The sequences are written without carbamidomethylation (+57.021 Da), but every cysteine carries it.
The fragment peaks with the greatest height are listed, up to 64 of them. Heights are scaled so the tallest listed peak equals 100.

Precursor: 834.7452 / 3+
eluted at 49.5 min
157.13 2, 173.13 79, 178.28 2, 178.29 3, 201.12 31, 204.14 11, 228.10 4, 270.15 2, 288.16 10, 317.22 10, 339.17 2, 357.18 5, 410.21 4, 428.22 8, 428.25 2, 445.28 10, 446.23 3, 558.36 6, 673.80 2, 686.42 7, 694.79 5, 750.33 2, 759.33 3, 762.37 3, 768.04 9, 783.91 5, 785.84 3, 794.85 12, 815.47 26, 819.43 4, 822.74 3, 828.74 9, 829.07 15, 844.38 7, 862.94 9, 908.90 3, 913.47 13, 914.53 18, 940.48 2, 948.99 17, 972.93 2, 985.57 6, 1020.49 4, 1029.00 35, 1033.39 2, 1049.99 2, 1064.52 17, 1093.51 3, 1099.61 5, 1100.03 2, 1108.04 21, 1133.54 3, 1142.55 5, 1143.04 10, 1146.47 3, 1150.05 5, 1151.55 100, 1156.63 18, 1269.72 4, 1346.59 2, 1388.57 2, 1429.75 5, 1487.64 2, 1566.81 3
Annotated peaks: y22 2+ 1151.55, a2 173.13, y19 2+ 1029.00, b2 201.12, y7 815.47, y21 2+ 1108.04, y8 914.53, y11 1156.63, y20 2+ 1064.52, y18 2+ 948.99, prec-NH3 3+ 829.07, y17 2+ 913.47, b16 2+ 794.85, y2 204.14, y3 317.22, y4 445.28, b3 288.16, y22-NH3 2+ 1143.04, y22 3+ 768.04, prec-H2O 3+ 828.74, y16 2+ 862.94, b5-H2O 428.22, b17 2+ 844.38, y6 686.42, y9 985.57, y5 558.36, b4-H2O 357.18, y14 2+ 783.91, y22-H2O 2+ 1142.55, b22 2+ 1150.05, y10 1099.61, y13 1429.75, y19-NH3 2+ 1020.49, y15 2+ 819.43, y12 1269.72, b21 2+ 1093.51, b5 446.23, y14 1566.81, b15 2+ 759.33, b16-H2O 2+ 785.84, b18 2+ 908.90, b3-H2O 270.15, b13 2+ 673.80, y4-NH3 428.25, b13 1346.59, y18-NH3 2+ 940.48, b15-H2O 2+ 750.33, b19 2+ 972.93
Peptide matches: {"SISSACATSAHCIGNAVEQIQLGK": "very strong, 99%"}
From protein: 3-oxoacyl-[acyl-carrier-protein] synthase 1 (fabB, P0A953)
Species: Escherichia coli
Precursor neutral mass: 2501.214 Da
Termini: one end was not made by the enzyme
Order not fixed by the main ion series: S1-I2, G23-K24

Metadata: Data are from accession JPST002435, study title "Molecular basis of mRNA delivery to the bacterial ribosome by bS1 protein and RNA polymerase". Sample from Escherichia coli. Experimental condition: fraction: peptide SEC fraction 8. Proteolysis was carried out with trypsin. The spectra come from Orbitrap Fusion Lumos, and fragmentation was by HCD.